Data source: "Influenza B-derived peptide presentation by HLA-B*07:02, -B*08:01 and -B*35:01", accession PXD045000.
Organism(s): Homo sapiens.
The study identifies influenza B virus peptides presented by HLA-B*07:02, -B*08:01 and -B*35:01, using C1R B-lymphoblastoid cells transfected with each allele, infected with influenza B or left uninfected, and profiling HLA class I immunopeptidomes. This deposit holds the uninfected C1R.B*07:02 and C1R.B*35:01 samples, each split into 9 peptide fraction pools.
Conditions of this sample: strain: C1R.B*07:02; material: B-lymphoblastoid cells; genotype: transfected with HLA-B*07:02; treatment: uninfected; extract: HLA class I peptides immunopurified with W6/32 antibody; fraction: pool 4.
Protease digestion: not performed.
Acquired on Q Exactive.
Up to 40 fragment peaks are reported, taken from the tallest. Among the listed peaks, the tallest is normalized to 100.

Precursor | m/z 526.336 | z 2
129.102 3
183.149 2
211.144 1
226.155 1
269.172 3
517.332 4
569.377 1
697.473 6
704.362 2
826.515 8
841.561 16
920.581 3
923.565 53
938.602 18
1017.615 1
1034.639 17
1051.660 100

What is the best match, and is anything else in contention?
{"KPEKRPLAL": 0.99}

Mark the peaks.
226.155 b2, 517.332 prec-H2O 2+, 569.377 y5, 697.473 y6, 826.515 y7, 923.565 y8, 1051.660 prec

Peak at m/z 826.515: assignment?
What appears at m/z 826.515 is y7, namely the last 7 residues (EKRPLAL), charge 1+.